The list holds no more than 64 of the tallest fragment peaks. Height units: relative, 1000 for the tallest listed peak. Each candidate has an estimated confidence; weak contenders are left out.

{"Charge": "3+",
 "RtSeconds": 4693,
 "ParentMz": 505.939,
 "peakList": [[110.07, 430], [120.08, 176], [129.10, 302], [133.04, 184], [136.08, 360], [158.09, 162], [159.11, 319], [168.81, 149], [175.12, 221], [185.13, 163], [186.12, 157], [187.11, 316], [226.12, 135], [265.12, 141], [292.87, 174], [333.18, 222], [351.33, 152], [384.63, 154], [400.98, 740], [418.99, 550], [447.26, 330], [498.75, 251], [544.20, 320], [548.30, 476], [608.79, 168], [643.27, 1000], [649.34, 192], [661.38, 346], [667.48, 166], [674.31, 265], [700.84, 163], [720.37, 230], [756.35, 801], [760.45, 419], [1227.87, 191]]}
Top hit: [+27.9949]-RDDEVIVLTGKDK
Reliability: about even, 55%
Competing matches: -
Measured neutral mass: 1514.795 Da
Explained peaks:
* 447.26 = y4+
* 548.30 = y5+
* 661.38 = y6+
* 760.45 = y7+
* 544.20 = b4+
* 643.27 = b5+
* 756.35 = b6+
* 129.10 = y1-H2O+
* 187.11 = y3-NH3++

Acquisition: Enzyme used for proteolysis: trypsin. Spectra were acquired by HCD fragmentation; the instrument was Q Exactive.